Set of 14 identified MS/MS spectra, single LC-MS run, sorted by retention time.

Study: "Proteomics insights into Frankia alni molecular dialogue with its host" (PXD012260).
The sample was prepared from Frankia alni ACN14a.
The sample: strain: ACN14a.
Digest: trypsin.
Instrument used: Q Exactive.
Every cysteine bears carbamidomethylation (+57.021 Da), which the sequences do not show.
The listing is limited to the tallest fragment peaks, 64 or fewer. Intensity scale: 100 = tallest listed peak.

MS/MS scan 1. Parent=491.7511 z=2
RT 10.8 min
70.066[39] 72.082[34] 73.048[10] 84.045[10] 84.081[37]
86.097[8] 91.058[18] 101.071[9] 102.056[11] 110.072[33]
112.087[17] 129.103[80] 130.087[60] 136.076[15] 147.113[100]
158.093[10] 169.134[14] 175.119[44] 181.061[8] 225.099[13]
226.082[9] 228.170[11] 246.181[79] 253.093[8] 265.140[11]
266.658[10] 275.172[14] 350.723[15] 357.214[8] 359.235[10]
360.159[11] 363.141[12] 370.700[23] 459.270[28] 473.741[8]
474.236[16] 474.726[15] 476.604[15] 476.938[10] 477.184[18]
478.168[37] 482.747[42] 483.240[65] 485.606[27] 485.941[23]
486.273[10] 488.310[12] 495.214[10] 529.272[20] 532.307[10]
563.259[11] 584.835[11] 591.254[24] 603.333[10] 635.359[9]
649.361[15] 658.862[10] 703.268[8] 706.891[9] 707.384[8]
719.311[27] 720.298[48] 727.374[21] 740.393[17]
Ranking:
1) QNHDIEVK - 99%
Share of listed intensity explained: 62%
Residues the ladder does not order: Q1-N2, I5-E6
What each peak is: 72.082 is Imm-V, 84.045 is Imm-E-H2O, 84.081 is Imm-K-NH3, 86.097 is Imm-L/I, 101.071 is a1, 102.056 is Imm-E, 110.072 is Imm-H, 129.103 is y1-H2O, 130.087 is y1-NH3, 147.113 is y1, 225.099 is b2-H2O, 226.082 is b2-NH3, 228.170 is y2-H2O, 246.181 is y2, 253.093 is int. HD, 357.214 is y3-H2O, 360.159 is b6-H2O++, 363.141 is b3-NH3, 370.700 is y6++, 477.184 is b4-H2O, 478.168 is b4-NH3, 482.747 is precursor-H2O++, 483.240 is precursor-NH3++, 488.310 is y4, 591.254 is b5-NH3, 603.333 is y5, 719.311 is b6-H2O, 720.298 is b6-NH3, 740.393 is y6

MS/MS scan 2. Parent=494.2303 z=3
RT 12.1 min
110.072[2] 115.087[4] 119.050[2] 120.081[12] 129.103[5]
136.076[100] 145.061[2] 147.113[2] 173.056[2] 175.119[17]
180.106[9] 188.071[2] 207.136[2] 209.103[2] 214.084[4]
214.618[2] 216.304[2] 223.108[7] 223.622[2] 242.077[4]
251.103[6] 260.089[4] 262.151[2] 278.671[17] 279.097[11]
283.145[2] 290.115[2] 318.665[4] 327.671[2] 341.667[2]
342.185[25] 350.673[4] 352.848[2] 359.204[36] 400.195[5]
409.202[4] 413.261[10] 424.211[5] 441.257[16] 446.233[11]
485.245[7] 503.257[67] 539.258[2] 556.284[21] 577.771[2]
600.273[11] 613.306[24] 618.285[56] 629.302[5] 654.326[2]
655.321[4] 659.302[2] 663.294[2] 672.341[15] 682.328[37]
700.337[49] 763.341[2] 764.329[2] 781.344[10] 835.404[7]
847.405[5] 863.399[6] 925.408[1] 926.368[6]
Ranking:
1) RGQVDGSYDGSPSR - 99%
Share of listed intensity explained: 85%
Residues the ladder does not order: R1-Q3
What each peak is: 136.076 is Imm-Y, 145.061 is int. GS, 173.056 is int. DG, 175.119 is y1, 180.106 is y3++, 214.618 is y4-H2O++, 223.108 is int. SY-CO, 223.622 is y4++, 242.077 is int. DGS-H2O, 251.103 is int. SY, 260.089 is int. DGS, 262.151 is y2, 279.097 is int. YD, 341.667 is b7-H2O++, 342.185 is b3, 350.673 is b7++, 359.204 is y3, 413.261 is a4, 441.257 is b4, 446.233 is y4, 485.245 is y5-H2O, 503.257 is y5, 539.258 is b5-NH3, 556.284 is b5, 600.273 is y6-H2O, 613.306 is b6, 618.285 is y6, 672.341 is a7, 682.328 is b7-H2O, 700.337 is b7, 763.341 is y7-H2O, 764.329 is y7-NH3, 781.344 is y7, 835.404 is a8, 863.399 is b8, 925.408 is y9

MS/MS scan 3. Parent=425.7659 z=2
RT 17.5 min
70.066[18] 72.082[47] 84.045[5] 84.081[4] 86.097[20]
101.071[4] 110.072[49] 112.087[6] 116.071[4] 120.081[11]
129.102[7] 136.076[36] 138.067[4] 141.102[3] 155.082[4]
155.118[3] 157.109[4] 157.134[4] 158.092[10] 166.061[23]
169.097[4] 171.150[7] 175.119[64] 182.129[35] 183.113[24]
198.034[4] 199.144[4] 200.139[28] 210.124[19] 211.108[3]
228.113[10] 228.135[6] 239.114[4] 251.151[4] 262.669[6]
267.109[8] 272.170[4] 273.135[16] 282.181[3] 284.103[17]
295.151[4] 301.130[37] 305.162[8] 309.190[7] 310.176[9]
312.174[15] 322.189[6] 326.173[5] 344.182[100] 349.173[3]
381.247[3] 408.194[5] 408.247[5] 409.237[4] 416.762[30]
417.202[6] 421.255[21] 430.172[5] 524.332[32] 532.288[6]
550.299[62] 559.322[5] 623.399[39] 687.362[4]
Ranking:
1) QVVVIHR - 95%
Share of listed intensity explained: 43%
Residues the ladder does not order: Q1-V2, V4-H6
What each peak is: 72.082 is Imm-V, 84.045 is Imm-Q-NH3, 86.097 is Imm-L/I, 101.071 is a1, 110.072 is Imm-H, 112.087 is Imm-R-NH3, 157.109 is y1-H2O, 158.092 is y1-NH3, 171.150 is int. VV-CO, 175.119 is y1, 199.144 is int. VV, 200.139 is a2, 210.124 is b2-H2O, 211.108 is b2-NH3, 228.135 is b2, 251.151 is int. IH, 262.669 is y4++, 295.151 is y2-NH3, 309.190 is b3-H2O, 310.176 is b3-NH3, 416.762 is precursor-H2O++, 524.332 is y4, 623.399 is y5

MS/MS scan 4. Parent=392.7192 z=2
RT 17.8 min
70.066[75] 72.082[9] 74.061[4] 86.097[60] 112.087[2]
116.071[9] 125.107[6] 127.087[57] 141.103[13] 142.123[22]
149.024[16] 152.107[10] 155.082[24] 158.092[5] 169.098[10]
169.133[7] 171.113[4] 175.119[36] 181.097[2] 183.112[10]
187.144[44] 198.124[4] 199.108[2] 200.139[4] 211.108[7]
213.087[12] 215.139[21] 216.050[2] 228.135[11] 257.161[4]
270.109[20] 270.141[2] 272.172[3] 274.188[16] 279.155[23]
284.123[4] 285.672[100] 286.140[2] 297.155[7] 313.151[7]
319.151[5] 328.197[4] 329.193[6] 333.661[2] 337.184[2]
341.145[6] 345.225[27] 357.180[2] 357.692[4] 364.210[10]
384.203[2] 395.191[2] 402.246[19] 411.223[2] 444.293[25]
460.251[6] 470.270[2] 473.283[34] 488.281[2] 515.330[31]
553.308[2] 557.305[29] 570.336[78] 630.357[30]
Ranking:
1) GPDAVAVR - 99%
Share of listed intensity explained: 40%
Residues the ladder does not order: none
What each peak is: 70.066 is Imm-P, 72.082 is Imm-V, 112.087 is Imm-R-NH3, 127.087 is a2, 155.082 is b2, 158.092 is y1-NH3, 175.119 is y1, 257.161 is y2-NH3, 270.109 is b3, 274.188 is y2, 284.123 is int. PDA, 286.140 is int. DAV, 313.151 is a4, 328.197 is y3-NH3, 341.145 is b4, 345.225 is y3, 357.180 is int. DAVA, 364.210 is y7++, 384.203 is precursor-NH3++, 444.293 is y4, 515.330 is y5, 630.357 is y6

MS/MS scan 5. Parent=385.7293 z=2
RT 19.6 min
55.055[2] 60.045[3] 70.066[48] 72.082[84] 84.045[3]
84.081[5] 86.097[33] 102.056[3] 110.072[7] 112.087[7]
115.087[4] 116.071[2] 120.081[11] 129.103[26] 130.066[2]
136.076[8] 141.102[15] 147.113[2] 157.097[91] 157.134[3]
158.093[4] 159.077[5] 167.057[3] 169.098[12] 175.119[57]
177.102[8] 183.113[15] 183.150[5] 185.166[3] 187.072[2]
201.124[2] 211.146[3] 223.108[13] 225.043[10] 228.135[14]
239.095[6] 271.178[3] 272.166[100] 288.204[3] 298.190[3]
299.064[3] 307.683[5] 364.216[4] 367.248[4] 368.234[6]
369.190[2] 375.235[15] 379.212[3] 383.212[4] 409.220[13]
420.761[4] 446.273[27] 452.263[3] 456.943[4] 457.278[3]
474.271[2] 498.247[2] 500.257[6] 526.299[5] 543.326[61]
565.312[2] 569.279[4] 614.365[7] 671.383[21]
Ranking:
1) VGAPASIR - 99%
Share of listed intensity explained: 79%
Residues the ladder does not order: none
What each peak is: 60.045 is Imm-S, 70.066 is Imm-P, 72.082 is Imm-V, 86.097 is Imm-L/I, 112.087 is Imm-R-NH3, 129.103 is a2, 141.102 is int. AP-CO, 157.097 is b2, 158.093 is y1-NH3, 159.077 is int. AS, 169.098 is int. AP, 175.119 is y1, 183.113 is int. SI-H2O, 201.124 is int. SI, 228.135 is b3, 271.178 is y2-NH3, 272.166 is y5++, 288.204 is y2, 307.683 is y6++, 375.235 is y3, 446.273 is y4, 526.299 is y5-NH3, 543.326 is y5, 614.365 is y6, 671.383 is y7

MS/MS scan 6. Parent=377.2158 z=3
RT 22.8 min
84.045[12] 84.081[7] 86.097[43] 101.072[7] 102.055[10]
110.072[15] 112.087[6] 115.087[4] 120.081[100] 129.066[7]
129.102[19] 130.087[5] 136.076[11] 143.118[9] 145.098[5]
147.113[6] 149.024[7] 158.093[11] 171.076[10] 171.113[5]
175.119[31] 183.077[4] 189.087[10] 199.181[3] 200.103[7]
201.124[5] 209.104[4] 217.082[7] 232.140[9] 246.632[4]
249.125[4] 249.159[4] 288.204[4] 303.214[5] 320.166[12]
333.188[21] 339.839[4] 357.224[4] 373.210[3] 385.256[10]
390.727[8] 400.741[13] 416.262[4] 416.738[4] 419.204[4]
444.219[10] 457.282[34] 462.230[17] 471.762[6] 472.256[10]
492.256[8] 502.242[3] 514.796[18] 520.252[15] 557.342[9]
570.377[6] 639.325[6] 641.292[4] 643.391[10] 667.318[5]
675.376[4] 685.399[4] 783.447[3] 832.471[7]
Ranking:
1) TDLSRPLATR - 99%
Share of listed intensity explained: 28%
Residues the ladder does not order: P6-T9
What each peak is: 86.097 is Imm-L/I, 112.087 is Imm-R-NH3, 158.093 is y1-NH3, 175.119 is y1, 189.087 is a2, 217.082 is b2, 357.224 is y6++, 400.741 is y7++, 457.282 is y8++, 514.796 is y9++, 557.342 is y5
Looks chimeric with: FRDTFETGR/3 at m/z 376.85, with 232.140 is y2, 333.188 is y3, 419.204 is b3, 462.230 is y4, 520.252 is b4, 667.318 is b5

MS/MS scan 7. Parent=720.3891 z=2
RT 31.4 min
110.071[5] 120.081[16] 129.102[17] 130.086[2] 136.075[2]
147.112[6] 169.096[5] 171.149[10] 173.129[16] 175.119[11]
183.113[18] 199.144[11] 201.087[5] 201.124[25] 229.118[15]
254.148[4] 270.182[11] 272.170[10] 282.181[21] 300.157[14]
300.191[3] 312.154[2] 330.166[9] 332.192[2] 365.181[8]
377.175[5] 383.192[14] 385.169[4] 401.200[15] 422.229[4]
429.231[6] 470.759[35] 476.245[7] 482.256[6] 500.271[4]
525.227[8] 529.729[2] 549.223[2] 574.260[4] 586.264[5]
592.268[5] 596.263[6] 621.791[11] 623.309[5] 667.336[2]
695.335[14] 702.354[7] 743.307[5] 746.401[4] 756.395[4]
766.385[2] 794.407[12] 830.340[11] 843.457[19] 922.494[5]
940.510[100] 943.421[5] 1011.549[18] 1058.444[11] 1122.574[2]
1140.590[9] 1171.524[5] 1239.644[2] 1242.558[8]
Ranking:
1) VTVEAPPSQDAVVK - 99%
Share of listed intensity explained: 68%
Residues the ladder does not order: V1-T2, S8-V13
What each peak is: 129.102 is y1-H2O, 130.086 is y1-NH3, 147.112 is y1, 169.096 is int. AP, 171.149 is int. VV-CO, 173.129 is a2, 183.113 is b2-H2O, 199.144 is int. VV, 201.087 is int. EA, 201.124 is b2, 229.118 is int. VE, 270.182 is int. AVV, 282.181 is b3-H2O, 300.157 is int. VEA, 300.191 is b3, 312.154 is int. TVE-H2O, 330.166 is int. TVE, 401.200 is int. TVEA, 422.229 is y8++, 429.231 is b4, 470.759 is y9++, 482.256 is b5-H2O, 500.271 is b5, 525.227 is int. PPSQD, 596.263 is int. PPSQDA, 746.401 is y7, 843.457 is y8, 922.494 is y9-H2O, 940.510 is y9, 1011.549 is y10, 1122.574 is y11-H2O, 1140.590 is y11, 1239.644 is y12

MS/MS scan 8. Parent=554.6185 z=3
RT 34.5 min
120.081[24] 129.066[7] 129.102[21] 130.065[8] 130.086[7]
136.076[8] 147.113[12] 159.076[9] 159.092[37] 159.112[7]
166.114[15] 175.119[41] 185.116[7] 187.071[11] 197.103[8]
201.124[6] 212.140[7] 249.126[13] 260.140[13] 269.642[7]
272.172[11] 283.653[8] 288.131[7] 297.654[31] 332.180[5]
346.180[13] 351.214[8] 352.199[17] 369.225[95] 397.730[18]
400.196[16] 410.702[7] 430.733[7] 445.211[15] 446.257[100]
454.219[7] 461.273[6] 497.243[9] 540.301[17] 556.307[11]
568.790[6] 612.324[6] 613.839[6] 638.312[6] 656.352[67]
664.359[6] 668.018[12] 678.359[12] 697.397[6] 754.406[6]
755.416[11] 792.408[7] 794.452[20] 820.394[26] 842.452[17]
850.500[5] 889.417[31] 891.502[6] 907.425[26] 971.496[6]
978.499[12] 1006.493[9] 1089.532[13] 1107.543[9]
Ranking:
1) AGDRPPPESVTWPPR - 99%
Share of listed intensity explained: 58%
Residues the ladder does not order: A1-G2, D3-R4
What each peak is: 129.066 is b2, 159.092 is Imm-W, 175.119 is y1, 185.116 is y3++, 201.124 is int. VT, 249.126 is b5++, 269.642 is y4-NH3++, 272.172 is y2, 297.654 is b6++, 346.180 is b7++, 351.214 is y3-H2O, 352.199 is y3-NH3, 369.225 is y3, 400.196 is b4, 410.702 is b8++, 445.211 is b9-H2O++, 454.219 is b9++, 497.243 is b5, 638.312 is b12-H2O++, 656.352 is y5, 755.416 is y6, 820.394 is b8, 842.452 is y7, 889.417 is b9-H2O, 907.425 is b9, 971.496 is y8, 978.499 is a10, 1006.493 is b10, 1089.532 is b11-H2O, 1107.543 is b11

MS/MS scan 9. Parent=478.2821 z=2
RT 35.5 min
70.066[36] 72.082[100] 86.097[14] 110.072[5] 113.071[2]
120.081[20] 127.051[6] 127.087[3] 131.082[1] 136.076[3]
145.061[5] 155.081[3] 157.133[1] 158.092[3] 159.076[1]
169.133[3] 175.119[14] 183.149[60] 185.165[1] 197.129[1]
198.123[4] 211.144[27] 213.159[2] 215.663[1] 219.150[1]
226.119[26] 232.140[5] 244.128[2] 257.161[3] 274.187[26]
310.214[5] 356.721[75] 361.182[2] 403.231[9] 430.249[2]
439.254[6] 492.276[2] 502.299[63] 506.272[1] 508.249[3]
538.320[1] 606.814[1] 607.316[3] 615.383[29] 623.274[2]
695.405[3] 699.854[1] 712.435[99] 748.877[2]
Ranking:
1) GSVPIVEVR - 99%
Share of listed intensity explained: 90%
Residues the ladder does not order: G1-S2
What each peak is: 70.066 is Imm-P, 72.082 is Imm-V, 86.097 is Imm-L/I, 127.051 is b2-H2O, 145.061 is b2, 158.092 is y1-NH3, 169.133 is int. VP-CO, 175.119 is y1, 183.149 is int. PI-CO, 185.165 is int. IV-CO, 197.129 is int. VP, 211.144 is int. PI, 213.159 is int. IV, 226.119 is b3-H2O, 244.128 is b3, 257.161 is y2-NH3, 274.187 is y2, 310.214 is int. VPI, 356.721 is y6++, 403.231 is y3, 439.254 is int. PIVE, 502.299 is y4, 538.320 is int. PIVEV, 615.383 is y5, 695.405 is y6-NH3, 712.435 is y6

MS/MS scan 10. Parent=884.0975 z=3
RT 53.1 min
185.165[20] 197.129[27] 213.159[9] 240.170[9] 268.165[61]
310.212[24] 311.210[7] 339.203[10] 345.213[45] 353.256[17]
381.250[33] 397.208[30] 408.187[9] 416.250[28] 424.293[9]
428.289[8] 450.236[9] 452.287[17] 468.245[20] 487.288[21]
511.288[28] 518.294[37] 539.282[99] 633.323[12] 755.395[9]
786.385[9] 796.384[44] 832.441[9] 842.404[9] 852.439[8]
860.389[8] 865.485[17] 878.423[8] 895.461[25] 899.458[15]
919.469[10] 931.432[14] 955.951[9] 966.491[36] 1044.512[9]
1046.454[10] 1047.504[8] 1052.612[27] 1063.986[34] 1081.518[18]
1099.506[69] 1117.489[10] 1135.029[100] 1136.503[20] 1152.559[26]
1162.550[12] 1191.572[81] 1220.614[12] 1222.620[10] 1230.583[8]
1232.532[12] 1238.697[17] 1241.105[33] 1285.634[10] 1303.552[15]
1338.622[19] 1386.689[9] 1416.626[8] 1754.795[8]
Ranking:
1) LRDAGSGELWAGQFDQSGIECVVR - 90%
Share of listed intensity explained: 6%
Residues the ladder does not order: L1-E8, W10-F14, G18-R24
What each peak is: 450.236 is b9++, 786.385 is b8, 832.441 is y7, 878.423 is precursor-NH3+++, 899.458 is b9, 919.469 is y8, 1047.504 is y9, 1162.550 is y10

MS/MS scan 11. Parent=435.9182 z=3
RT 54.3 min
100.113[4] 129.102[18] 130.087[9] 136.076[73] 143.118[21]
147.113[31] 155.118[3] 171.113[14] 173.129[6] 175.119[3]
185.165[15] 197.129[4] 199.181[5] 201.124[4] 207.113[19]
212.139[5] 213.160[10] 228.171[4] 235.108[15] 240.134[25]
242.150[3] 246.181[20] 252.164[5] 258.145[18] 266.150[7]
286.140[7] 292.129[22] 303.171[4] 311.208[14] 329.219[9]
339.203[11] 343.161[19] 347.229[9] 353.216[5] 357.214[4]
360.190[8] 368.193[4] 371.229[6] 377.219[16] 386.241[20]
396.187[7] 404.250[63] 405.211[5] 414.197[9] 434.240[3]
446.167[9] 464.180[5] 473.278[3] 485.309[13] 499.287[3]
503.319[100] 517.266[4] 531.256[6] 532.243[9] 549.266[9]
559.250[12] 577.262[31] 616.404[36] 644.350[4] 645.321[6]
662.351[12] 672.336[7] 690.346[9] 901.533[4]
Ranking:
1) YAGIGDIIVGTVK - 99%
Share of listed intensity explained: 83%
Residues the ladder does not order: Y1-A2, G5-D6
What each peak is: 129.102 is y1-H2O, 130.087 is y1-NH3, 136.076 is Imm-Y, 143.118 is int. GI-CO, 147.113 is y1, 171.113 is int. GI, 173.129 is int. TV-CO, 185.165 is int. IV-CO, 201.124 is int. TV, 207.113 is a2, 213.160 is int. IV, 228.171 is y2-H2O, 235.108 is b2, 240.134 is int. VGT-H2O, 242.150 is int. AGI, 246.181 is y2, 252.164 is y5++, 258.145 is int. VGT, 286.140 is int. IGD, 292.129 is b3, 329.219 is y3-H2O, 343.161 is int. GIGD, 347.229 is y3, 357.214 is int. VGTV, 371.229 is int. IVGT, 377.219 is a4, 386.241 is y4-H2O, 404.250 is y4, 405.211 is b4, 485.309 is y5-H2O, 503.319 is y5, 549.266 is a6, 559.250 is b6-H2O, 577.262 is b6, 616.404 is y6, 662.351 is a7, 672.336 is b7-H2O, 690.346 is b7, 901.533 is y9

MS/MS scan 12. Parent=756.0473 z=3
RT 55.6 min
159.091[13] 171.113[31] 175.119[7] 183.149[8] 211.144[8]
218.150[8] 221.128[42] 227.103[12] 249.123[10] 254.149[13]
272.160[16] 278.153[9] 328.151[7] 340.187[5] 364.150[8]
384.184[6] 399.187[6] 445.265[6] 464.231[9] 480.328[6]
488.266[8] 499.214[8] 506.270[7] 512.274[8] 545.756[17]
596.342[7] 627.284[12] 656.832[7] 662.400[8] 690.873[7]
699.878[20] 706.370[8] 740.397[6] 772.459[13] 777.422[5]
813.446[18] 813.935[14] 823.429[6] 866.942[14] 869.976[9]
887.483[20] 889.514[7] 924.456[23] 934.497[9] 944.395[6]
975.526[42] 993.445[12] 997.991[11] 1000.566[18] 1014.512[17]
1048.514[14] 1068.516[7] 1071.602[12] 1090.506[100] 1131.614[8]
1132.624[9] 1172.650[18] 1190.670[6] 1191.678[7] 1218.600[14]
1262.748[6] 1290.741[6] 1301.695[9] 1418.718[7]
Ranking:
1) GITFDSGGLSLKPPTAMEWMK - 99%
Share of listed intensity explained: 38%
Residues the ladder does not order: G1-I2, G7-L9, S10-L11, P14-E18, M20-K21
What each peak is: 159.091 is Imm-W, 171.113 is b2, 254.149 is b3-H2O, 272.160 is b3, 278.153 is y2, 364.150 is int. TFD, 464.231 is y3, 545.756 is y9++, 627.284 is int. PPTAME, 823.429 is y15++, 866.942 is y16++, 924.456 is y17++, 993.445 is y8, 997.991 is y18++, 1090.506 is y9, 1218.600 is y10, 1418.718 is y12
Looks chimeric with: LPETALDGAAELLAK/2 at m/z 756.42, with 211.144 is b2, 218.150 is y2, 340.187 is b3, 512.274 is b5, 772.459 is y8, 887.483 is y9, 1000.566 is y10, 1068.516 is b11, 1071.602 is y11, 1172.650 is y12, 1301.695 is y13

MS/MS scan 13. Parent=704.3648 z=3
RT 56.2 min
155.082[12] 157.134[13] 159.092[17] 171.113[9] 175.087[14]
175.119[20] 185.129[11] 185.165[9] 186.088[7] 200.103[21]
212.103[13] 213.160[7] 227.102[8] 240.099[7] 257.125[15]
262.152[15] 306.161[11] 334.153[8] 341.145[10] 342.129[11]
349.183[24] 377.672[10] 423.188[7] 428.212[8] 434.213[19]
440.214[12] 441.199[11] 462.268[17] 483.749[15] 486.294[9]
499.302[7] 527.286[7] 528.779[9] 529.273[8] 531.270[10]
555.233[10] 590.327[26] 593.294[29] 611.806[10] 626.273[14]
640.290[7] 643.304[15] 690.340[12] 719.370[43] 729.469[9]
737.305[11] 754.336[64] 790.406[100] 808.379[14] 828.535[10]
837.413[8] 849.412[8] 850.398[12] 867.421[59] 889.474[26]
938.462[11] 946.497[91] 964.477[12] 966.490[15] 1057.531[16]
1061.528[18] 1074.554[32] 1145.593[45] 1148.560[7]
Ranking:
1) NPEVDAQLVAQGVAEQLSSR - 99%
Share of listed intensity explained: 70%
Residues the ladder does not order: N1-P2, D5-A6
What each peak is: 171.113 is int. VA, 175.119 is y1, 185.165 is int. LV-CO, 186.088 is int. QG, 200.103 is int. AQ, 212.103 is b2, 213.160 is int. LV, 227.102 is int. PE, 257.125 is int. AQG, 262.152 is y2, 341.145 is b3, 349.183 is y3, 423.188 is b4-NH3, 428.212 is int. DAQL, 440.214 is b4, 441.199 is int. PEVD, 462.268 is y4, 528.779 is y10-H2O++, 529.273 is y10-NH3++, 590.327 is y5, 626.273 is b6, 640.290 is int. PEVDAQ, 719.370 is y6, 737.305 is b7-NH3, 754.336 is b7, 790.406 is y7, 849.412 is b8-H2O, 850.398 is b8-NH3, 867.421 is b8, 889.474 is y8, 946.497 is y9, 966.490 is b9, 1057.531 is y10-NH3, 1074.554 is y10, 1145.593 is y11, 1148.560 is b11-NH3
Looks chimeric with: FWPEDTWSPGVSQPSFDK/3 at m/z 703.99, with 334.153 is b2, 593.294 is y5, 808.379 is y7, 964.477 is y9, 1061.528 is y10

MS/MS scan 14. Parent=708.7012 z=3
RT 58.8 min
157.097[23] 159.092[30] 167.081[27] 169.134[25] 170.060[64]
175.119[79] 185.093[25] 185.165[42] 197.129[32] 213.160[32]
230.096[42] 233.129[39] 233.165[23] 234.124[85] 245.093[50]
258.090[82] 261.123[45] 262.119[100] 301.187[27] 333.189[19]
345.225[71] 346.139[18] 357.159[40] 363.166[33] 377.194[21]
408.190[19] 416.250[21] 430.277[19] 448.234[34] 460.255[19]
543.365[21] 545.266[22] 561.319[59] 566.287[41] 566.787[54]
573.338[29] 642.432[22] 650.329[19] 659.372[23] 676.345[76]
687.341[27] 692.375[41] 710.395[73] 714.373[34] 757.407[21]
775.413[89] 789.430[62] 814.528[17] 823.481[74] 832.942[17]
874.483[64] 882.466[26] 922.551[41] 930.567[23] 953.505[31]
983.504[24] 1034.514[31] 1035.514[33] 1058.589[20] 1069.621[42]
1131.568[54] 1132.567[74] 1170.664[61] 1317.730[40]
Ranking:
1) NFTPSPYFTFVLHIDGLR - 99%
Share of listed intensity explained: 37%
Residues the ladder does not order: N1-F2, P4-S5, P6-Y7, G16-L17
What each peak is: 175.119 is y1, 234.124 is a2, 245.093 is b2-NH3, 262.119 is b2, 345.225 is y3, 346.139 is b3-NH3, 363.166 is b3, 408.190 is int. PYF, 460.255 is y4, 573.338 is y5, 659.372 is y11++, 692.375 is y6-H2O, 710.395 is y6, 789.430 is y13++, 823.481 is y7, 922.551 is y8, 1069.621 is y9, 1170.664 is y10, 1317.730 is y11
Looks chimeric with: VIMQDFTGVPCVVDLAAMR/3 at m/z 708.02, with 213.160 is b2, 448.234 is y4, 561.319 is y5, 676.345 is y6, 775.413 is y7, 874.483 is y8, 1034.514 is y9, 1131.568 is y10